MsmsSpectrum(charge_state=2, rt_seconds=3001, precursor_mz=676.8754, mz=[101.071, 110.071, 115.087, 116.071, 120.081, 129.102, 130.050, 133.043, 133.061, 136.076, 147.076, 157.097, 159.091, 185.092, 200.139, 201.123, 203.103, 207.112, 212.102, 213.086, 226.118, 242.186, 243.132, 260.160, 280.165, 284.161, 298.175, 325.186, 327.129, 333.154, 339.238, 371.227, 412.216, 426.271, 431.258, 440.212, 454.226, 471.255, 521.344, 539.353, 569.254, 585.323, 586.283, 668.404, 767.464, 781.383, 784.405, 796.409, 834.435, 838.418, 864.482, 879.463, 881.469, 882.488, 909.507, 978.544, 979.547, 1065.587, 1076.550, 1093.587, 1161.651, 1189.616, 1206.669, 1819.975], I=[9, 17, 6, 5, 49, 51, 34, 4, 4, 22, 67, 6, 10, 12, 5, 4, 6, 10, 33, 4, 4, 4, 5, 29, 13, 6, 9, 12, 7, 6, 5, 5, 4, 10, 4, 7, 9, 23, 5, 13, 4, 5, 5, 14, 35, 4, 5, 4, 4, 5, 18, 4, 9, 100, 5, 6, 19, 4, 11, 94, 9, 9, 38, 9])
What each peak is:
y1 +Q: 147.076
y2 +I: 260.160
y4 +PN: 471.255
y5 +D: 586.283
b2 +SP: 185.092
b3 +L: 298.175
b4 +K: 426.271
b5 +L: 539.353
b7 +EV: 767.464
b8 +D: 882.488
b9 +P: 979.547
b10 +N: 1093.587
b11 +I: 1206.669
y1-NH3: 130.050
y2-NH3: 243.132
y4-NH3: 454.226
y5-NH3: 569.254
b3-H2O: 280.165
b5-H2O: 521.344
b8-H2O: 864.482
b10-NH3: 1076.550
a2: 157.097
a10: 1065.587
int(PN): 212.102
int(DP): 213.086
int(LK): 242.186
int(PNI): 325.186
int(DPN): 327.129
int(PLK): 339.238
int(KLE): 371.227
int(DPNI): 440.212
immonium Q: 101.071
Hits:
#1 SPLKLEVDPNIQ [99%]
Mods: none
Calculated mass: 1351.7347 Da
Intensity explained: 68%
From protein: Keratin, type II cytoskeletal 8 (Krt8, P11679)
Protein's organism: Mus musculus
Order taken from the database: S1-P2, E6-V7

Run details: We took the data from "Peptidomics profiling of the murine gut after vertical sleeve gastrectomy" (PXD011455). The sample is from Mus musculus. Sample conditions: extract: 80% acetonitrile supernatant, HLB solid phase extraction, reduced and alkylated peptides. Enzyme: none (no digestion step). Instrument for these spectra: Q Exactive.